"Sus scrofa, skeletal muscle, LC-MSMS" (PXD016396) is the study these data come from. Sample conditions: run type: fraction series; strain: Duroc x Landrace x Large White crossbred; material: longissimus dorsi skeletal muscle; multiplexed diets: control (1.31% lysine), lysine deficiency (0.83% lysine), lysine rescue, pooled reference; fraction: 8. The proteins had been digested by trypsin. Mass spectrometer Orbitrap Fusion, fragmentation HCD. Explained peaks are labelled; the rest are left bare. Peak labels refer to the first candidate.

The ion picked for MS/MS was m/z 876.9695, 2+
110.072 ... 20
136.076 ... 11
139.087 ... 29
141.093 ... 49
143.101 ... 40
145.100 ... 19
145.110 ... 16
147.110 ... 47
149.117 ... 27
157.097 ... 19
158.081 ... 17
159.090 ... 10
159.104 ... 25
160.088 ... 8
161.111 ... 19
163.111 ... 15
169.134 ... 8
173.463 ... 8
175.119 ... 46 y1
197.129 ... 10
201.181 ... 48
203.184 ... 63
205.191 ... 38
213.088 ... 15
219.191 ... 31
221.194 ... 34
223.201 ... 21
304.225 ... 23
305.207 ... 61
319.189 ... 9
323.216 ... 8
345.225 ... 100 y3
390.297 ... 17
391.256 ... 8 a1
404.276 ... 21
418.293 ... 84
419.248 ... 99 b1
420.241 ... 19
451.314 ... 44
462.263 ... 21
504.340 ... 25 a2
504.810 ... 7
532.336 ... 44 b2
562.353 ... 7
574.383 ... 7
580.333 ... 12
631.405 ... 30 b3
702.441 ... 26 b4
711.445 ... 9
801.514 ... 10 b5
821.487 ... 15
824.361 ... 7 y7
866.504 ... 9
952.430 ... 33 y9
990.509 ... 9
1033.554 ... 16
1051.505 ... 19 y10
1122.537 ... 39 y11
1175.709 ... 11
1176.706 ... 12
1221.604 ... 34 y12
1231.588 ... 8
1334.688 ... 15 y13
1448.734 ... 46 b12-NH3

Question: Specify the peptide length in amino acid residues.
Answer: Residue count: 14.

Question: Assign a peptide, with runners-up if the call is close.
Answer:
1. (+304.21)-NIVAVGAGFC(+57.02)DGLR | 99%

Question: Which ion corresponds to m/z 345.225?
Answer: That peak, m/z 345.225, is y3: the last 3 residues (GLR), charge 1+.